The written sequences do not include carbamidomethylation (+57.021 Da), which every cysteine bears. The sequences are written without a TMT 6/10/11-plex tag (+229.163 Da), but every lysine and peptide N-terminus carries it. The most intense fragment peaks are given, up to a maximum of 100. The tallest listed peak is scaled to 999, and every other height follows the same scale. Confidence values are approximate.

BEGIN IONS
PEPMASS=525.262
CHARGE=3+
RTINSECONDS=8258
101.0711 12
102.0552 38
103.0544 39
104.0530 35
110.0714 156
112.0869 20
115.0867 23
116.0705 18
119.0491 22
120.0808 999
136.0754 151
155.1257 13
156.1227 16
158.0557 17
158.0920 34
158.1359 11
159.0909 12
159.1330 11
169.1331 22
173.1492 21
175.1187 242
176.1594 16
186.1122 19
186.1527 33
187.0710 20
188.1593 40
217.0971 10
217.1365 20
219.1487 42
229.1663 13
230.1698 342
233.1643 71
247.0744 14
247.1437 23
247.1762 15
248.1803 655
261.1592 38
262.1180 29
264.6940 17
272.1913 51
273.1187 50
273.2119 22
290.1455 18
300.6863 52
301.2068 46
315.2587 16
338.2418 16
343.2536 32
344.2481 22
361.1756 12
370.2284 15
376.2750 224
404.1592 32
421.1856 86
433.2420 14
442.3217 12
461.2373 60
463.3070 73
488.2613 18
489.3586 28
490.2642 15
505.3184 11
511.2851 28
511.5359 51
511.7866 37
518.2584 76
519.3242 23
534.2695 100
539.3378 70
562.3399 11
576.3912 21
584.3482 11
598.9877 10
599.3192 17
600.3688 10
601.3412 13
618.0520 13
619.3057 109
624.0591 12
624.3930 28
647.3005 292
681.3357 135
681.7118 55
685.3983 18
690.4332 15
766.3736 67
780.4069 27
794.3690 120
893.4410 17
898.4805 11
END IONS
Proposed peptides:
1. ACGEFVFLMDR 0.99
Modifications: only the fixed ones
Elemental formula: C67[13C]4H109N16[15N]O19S2
Theoretical neutral mass: 1572.7632 Da
Matched intensity: 57%
Cleavages seen: 10 of 10
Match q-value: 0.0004
From protein: von Willebrand factor A domain-containing protein 5A (Vwa5a, Q99KC8)
Neutral mass: 1572.764 Da
Order not shown by the fragments: none
Peaks accounted for: 120.0808: imm(F); 230.1698: tag ion; 647.3005: b4; 175.1187: y1; 681.3357: y5; 794.3690: b5; 619.3057: a4; 534.2695: y4; 421.1856: y3; 518.2584: b3; 233.1643: int. FL-CO; 766.3736: a5; 461.2373: b2; 273.1187: y2-NH3; 301.2068: b1; 219.1487: int. FV-CO; 261.1592: int. FL; 102.0552: imm(E); 104.0530: imm(M); 158.0920: y1-NH3; 404.1592: y3-NH3; 780.4069: y6; 247.1437: int. FV; 273.2119: a1; 112.0869: imm(R-NH3); 187.0710: int. GE; 290.1455: y2; 893.4410: b6; 490.2642: a3; 433.2420: a2; 247.0744: int. MD

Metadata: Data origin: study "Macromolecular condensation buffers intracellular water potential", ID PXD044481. Taxon: Mus musculus. Sample conditions: material: primary lung fibroblasts; tmt channels: control, hypoosmotic, hyperosmotic, low temperature, high temperature (duplicates) mixed in one run. Proteolysis was carried out with trypsin. Precursors were fragmented using HCD; instrument: Q Exactive.